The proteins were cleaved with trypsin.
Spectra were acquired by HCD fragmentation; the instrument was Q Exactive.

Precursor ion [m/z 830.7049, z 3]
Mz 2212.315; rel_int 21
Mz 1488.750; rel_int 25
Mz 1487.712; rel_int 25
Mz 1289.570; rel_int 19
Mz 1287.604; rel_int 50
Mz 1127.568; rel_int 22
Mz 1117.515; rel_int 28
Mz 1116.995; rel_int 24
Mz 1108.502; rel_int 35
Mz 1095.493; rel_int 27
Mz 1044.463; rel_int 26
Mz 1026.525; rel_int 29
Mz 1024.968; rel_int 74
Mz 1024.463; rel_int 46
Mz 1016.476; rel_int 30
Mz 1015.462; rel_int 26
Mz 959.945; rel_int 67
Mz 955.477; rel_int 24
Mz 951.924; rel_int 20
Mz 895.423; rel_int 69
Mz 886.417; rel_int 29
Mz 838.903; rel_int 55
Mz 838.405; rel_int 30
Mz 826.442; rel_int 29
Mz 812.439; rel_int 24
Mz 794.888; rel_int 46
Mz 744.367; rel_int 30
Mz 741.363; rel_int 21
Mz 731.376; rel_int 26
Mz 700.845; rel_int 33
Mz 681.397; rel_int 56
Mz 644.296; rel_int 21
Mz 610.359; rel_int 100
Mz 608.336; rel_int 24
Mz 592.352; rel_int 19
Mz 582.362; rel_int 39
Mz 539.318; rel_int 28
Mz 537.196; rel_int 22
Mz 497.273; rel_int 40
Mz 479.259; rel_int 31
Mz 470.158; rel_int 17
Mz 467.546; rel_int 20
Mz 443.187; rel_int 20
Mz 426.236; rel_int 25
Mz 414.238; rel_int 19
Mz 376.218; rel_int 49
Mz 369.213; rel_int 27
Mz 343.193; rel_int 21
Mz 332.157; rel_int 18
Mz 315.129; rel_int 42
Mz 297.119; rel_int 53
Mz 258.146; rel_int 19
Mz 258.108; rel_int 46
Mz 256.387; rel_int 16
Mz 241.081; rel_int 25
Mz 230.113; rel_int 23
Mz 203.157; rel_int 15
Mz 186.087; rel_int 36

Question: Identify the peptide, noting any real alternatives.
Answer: GAEGQEENSTSIC[+57.0215]TAEHALETQK 0.99

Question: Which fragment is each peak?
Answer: 186.087 [internal-GQ], 230.113 [a3], 258.108 [b3], 258.146 [y2-NH3], 297.119 [b4-H2O], 315.129 [b4], 376.218 [y3], 443.187 [b5], 644.296 [y11^2], 700.845 [y12^2], 744.367 [y13^2], 794.888 [y14^2], 826.442 [y7], 838.405 [y15^2], 838.903 [y15^2 13C], 886.417 [y16-H2O^2], 895.423 [y16^2], 955.477 [y8], 959.945 [y17^2], 1015.462 [y18-H2O^2], 1024.463 [y18^2], 1024.968 [y18^2 13C], 1026.525 [y9], 1108.502 [y20-NH3^2], 1116.995 [y20^2], 1127.568 [y10], 1287.604 [y11], 1487.712 [y13]

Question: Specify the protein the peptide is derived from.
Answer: Sulfide-quinone reductase (sqr, O67931), residues 112 to 134.